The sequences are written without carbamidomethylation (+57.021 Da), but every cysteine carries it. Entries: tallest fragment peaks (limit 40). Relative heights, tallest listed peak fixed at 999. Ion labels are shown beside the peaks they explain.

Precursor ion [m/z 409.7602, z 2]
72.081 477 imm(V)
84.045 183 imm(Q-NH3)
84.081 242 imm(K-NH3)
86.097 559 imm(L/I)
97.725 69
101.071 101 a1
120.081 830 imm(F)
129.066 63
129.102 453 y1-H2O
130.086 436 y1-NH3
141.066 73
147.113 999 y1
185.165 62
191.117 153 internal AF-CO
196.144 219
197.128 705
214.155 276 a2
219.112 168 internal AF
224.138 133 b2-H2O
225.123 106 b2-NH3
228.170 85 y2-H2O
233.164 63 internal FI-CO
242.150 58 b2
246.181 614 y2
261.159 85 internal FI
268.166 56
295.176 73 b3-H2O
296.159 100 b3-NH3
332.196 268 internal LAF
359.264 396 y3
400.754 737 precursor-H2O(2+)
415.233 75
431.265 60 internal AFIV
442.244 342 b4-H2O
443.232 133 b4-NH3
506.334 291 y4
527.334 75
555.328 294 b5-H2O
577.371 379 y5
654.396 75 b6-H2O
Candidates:
1. QLAFIVK	high
Modified residues: none; Elemental formula: C40H67N9O9; Precursor error: -0.4 ppm; Backbone bonds with an ion: 5 of 6; Observed mass: 817.506 Da

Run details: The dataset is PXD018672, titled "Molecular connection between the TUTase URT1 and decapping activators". The origin of the sample is Arabidopsis thaliana. Cleavage enzyme: trypsin.